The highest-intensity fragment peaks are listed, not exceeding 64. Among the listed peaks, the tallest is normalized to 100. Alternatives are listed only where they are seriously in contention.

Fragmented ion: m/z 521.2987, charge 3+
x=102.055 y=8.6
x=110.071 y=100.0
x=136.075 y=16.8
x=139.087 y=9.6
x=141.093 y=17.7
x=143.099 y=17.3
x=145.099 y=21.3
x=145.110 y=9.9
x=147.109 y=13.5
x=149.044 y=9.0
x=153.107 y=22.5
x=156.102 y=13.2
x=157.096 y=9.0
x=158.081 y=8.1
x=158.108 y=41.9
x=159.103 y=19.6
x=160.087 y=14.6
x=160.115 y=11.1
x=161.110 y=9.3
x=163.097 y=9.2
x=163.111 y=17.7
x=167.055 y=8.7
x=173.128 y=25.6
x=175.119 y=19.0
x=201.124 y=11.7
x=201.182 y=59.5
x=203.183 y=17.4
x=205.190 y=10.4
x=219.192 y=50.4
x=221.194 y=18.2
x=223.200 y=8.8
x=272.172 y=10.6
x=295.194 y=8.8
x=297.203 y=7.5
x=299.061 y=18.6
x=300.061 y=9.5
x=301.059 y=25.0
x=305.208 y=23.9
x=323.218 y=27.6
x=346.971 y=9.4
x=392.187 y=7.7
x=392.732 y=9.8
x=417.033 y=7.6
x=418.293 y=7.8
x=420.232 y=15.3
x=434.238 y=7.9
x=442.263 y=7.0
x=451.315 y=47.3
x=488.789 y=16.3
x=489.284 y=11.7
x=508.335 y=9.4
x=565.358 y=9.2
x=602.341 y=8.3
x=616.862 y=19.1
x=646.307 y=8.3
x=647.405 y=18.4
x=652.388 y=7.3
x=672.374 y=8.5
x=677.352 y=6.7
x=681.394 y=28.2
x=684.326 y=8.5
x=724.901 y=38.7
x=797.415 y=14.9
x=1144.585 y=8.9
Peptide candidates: {"LSEVRPDLSNK[iTRAQ8plex]": "high, 99%"}
Monoisotopic mass: 1560.8778 Da | Precursor mass error: -2.3 ppm
Identified fragments:
102.055	immonium E
173.128	a2+
201.124	b2+
305.208	cleaved tag
451.315	y1+
489.284	y6++
565.358	y2+
616.862	y8++
652.388	y3+
672.374	y9-H2O++
681.394	y9++
724.901	y10++
797.415	b7+

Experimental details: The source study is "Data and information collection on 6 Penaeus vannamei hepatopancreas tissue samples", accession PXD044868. The sample was taken from Penaeus vannamei. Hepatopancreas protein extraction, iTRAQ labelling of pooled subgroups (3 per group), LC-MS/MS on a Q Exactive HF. The digest was prepared with trypsin. Mass spectrometer used: Q Exactive HF.